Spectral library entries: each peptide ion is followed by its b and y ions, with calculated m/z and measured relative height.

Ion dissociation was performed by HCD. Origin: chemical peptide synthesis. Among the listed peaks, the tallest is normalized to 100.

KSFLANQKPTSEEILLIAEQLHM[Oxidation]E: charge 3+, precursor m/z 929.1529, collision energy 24
148.060 22 y1
295.096 11 y2
432.155 26 y3
545.239 14 y4
673.297 13 y5
730.873 23 b13²⁺
787.415 54 b14²⁺
789.425 16 b7
792.403 8 y13²⁺
802.340 28 y6
843.957 84 b15²⁺
873.377 52 y7
900.499 100 b16²⁺
957.041 61 b17²⁺
986.461 52 y8
992.559 29 b18²⁺
1057.081 9 b19²⁺
1099.545 28 y9
1121.110 10 b20²⁺
1212.629 16 y10

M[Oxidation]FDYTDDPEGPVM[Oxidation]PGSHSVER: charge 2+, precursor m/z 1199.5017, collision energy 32
175.119 15 y1
295.111 34 b2
304.162 7 y2
403.230 6 y3
410.138 39 b3
490.262 19 y4
573.201 8 b4
627.321 12 y5
634.806 13 y12²⁺
674.249 6 b5
714.353 7 y6
747.854 31 y14²⁺
771.374 8 y7
868.427 100 y8
904.303 19 b7
994.936 8 y18²⁺
1015.463 17 y9
1211.584 16 y11
1268.605 23 y12
1494.701 46 y14

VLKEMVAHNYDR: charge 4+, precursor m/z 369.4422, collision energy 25
175.119 20 y1
213.160 2 b2
290.146 5 y2
352.659 25 y5²⁺
388.178 30 y6²⁺
421.536 50 y10³⁺
437.712 25 y7²⁺
453.209 16 y3
459.231 74 y11³⁺
470.297 5 b4
503.232 23 y8²⁺
567.252 43 y4
567.753 100 y9²⁺
601.338 2 b5
631.801 42 y10²⁺
704.311 20 y5
775.348 19 y6
874.417 7 y7
1005.457 2 y8

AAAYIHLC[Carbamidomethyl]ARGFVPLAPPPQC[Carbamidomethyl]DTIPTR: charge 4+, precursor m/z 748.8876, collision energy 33
143.081 4 b2
175.119 6 y1
187.113 1 y3²⁺
214.119 9 b3
276.167 1 y2
373.219 23 y3
377.182 13 b4
431.708 1 y7²⁺
477.584 2 b13³⁺
486.303 5 y4
490.266 5 b5
495.737 2 y8²⁺
509.934 1 b14³⁺
544.264 26 y9²⁺
564.293 2 b10²⁺
587.351 19 y5
592.790 86 y10²⁺
627.325 8 b6
641.316 94 y11²⁺
666.338 27 b12²⁺
668.361 2 b19³⁺
676.835 1 y12²⁺
702.378 14 y6
715.872 100 b13²⁺
740.409 6 b7
764.391 14 b21³⁺
764.398 14 b14²⁺
820.940 44 b15²⁺
856.459 53 b16²⁺
862.409 20 y7
900.440 1 b8
971.477 1 b9
990.467 7 y8
1087.520 43 y9
1184.573 25 y10
1281.626 4 y11
1331.668 2 b12
1430.736 9 b13
1711.910 1 b16

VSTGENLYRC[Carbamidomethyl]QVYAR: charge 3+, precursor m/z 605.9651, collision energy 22
175.119 1 y1
187.108 26 b2
246.156 1 y2
288.155 1 b3
345.177 1 b4
398.692 1 y6²⁺
409.219 5 y3
474.219 1 b5
476.743 7 y7²⁺
508.288 3 y4
510.759 1 b9²⁺
558.274 17 y8²⁺
590.774 1 b10²⁺
614.816 7 y9²⁺
636.346 1 y5
654.804 1 b11²⁺
671.838 16 y10²⁺
701.346 1 b7
704.338 1 b12²⁺
736.359 10 y11²⁺
764.870 39 y12²⁺
796.377 2 y6
815.394 100 y13²⁺
821.388 3 b14²⁺
858.910 70 y14²⁺
864.410 4 b8

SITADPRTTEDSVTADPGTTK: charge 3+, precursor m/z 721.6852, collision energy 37
147.113 8 y1
201.123 4 b2
248.160 12 y2
349.208 4 y3
406.230 5 y4
503.282 100 y5
618.309 6 y6
689.346 5 y7
790.394 15 y8
838.410 3 y16²⁺
1038.508 3 y20²⁺
1072.527 4 b10
1187.554 9 b11
1274.586 6 b12

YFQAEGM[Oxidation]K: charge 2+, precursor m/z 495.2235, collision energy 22
147.113 3 y1
294.148 1 y2
311.139 58 b2
340.158 14 y6²⁺
351.170 12 y3
413.692 18 y7²⁺
439.198 19 b3
480.212 13 y4
510.235 5 b4
551.249 53 y5
639.277 2 b5
679.308 100 y6
696.299 1 b6
826.376 18 y7
843.334 1 b7

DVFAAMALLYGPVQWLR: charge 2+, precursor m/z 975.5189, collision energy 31
175.119 14 y1
215.103 4 b2
288.203 6 y2
362.171 14 b3
433.208 15 b4
474.282 15 y3
504.245 25 b5
635.286 15 b6
706.323 32 b7
798.462 41 y6
819.407 17 b8
855.484 100 y7
932.491 4 b9
1018.547 79 y8
1131.631 38 y9
1244.715 23 y10
1315.752 16 y11
1446.793 8 y12
1517.830 4 y13

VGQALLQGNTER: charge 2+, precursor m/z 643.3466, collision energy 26
157.097 4 b2
175.119 6 y1
285.156 35 b3
304.162 3 y2
352.670 1 y6²⁺
356.193 29 b4
405.209 5 y3
409.212 1 y7²⁺
465.754 1 y8²⁺
469.277 30 b5
501.272 2 y9²⁺
519.252 7 y4
565.302 13 y10²⁺
576.274 67 y5
582.361 18 b6
593.812 9 y11²⁺
704.332 83 y6
710.420 10 b7
767.441 2 b8
817.416 100 y7
881.484 1 b9
930.500 51 y8
982.532 1 b10
1001.537 41 y9
1111.574 1 b11
1129.596 2 y10
1186.617 4 y11

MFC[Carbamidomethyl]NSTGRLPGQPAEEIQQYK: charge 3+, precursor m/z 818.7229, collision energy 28
147.113 15 y1
279.116 39 b2
439.147 16 b3
553.280 53 y9²⁺
675.308 18 b12²⁺
679.377 16 y5
857.450 21 y15²⁺
907.973 37 y16²⁺
937.463 14 y7
951.489 49 y17²⁺
1008.500 100 y8
1008.511 100 y18²⁺
1088.526 77 y19²⁺
1105.552 81 y9
1162.060 13 y20²⁺
1349.609 24 b12

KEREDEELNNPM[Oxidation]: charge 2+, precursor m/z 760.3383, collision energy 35
166.053 11 y1
258.145 1 b2
263.106 100 y2
377.149 4 y3
394.183 1 b6²⁺
414.246 1 b3
458.704 1 b7²⁺
491.192 1 y4
515.246 1 b8²⁺
543.289 1 b4
572.267 3 b9²⁺
604.276 1 y5
629.289 4 b10²⁺
658.315 4 b5
677.815 1 b11²⁺
787.358 2 b6
916.401 3 b7
1029.485 2 b8
1143.528 5 b9
1257.571 13 b10

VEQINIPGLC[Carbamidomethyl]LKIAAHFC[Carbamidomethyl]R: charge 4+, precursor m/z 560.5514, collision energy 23
229.118 33 b2
357.177 29 b3
425.886 1 y10³⁺
437.721 1 y7²⁺
470.261 7 b4
482.218 2 y3
482.588 1 y12³⁺
501.769 1 y8²⁺
514.939 100 y13³⁺
552.634 16 y14³⁺
558.311 1 y9²⁺
584.304 8 b5
590.648 19 y15³⁺
628.343 22 y16³⁺
638.326 4 y10²⁺
671.029 23 y17³⁺
697.388 6 b6
714.043 4 y18³⁺
723.379 5 y12²⁺
771.905 94 y13²⁺
828.447 5 y14²⁺
851.462 1 b8
885.469 9 y15²⁺
942.011 2 y16²⁺

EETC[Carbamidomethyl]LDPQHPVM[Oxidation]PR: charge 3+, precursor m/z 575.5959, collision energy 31
175.119 1 y1
259.092 11 b2
272.172 7 y2
308.168 6 y5²⁺
376.697 20 y6²⁺
419.207 3 y3
440.727 2 y7²⁺
489.253 100 y8²⁺
518.276 2 y4
546.766 40 y9²⁺
603.308 32 y10²⁺
615.328 70 y5
683.324 21 y11²⁺
733.848 20 y12²⁺
752.387 22 y6
880.446 2 y7
977.499 12 y8
1092.526 2 y9
1205.609 1 y10